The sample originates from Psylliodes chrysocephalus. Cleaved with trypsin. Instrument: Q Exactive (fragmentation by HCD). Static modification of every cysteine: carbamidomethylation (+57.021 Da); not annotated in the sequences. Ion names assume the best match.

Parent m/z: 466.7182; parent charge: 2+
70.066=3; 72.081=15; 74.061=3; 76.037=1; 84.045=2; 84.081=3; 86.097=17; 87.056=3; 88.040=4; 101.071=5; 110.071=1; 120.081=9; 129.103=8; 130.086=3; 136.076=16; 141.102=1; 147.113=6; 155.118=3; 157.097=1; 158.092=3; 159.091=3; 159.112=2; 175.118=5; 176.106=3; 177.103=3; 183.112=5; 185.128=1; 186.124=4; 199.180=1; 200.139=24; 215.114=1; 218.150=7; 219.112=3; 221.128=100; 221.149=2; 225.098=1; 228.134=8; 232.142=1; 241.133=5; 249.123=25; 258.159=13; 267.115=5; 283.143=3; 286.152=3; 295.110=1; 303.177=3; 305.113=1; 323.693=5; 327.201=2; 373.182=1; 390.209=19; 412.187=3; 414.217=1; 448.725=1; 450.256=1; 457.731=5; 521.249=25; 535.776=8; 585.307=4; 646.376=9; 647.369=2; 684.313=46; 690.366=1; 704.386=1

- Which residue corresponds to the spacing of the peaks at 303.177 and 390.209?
  Spacing 87.032 -> serine (S), residue mass 87.032.

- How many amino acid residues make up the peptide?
  Length: 8 residues.

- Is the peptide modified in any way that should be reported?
  No.

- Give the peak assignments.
  74.061 a(1)+ | 120.081 F immonium | 136.076 Y immonium | 158.092 y(1)-NH3+ | 175.118 y(1)+ | 215.114 y(2)-NH3+ | 221.128 a(2)+ | 232.142 y(2)+ | 249.123 b(2)+ | 267.115 internal-YM-CO | 286.152 y(3)-NH3+ | 295.110 internal-YM | 303.177 y(3)+ | 373.182 y(4)-NH3+ | 390.209 y(4)+ | 412.187 b(3)+ | 521.249 y(5)+ | 684.313 y(6)+

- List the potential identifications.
  * TFYMSAGR - high

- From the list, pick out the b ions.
  b2 and b3.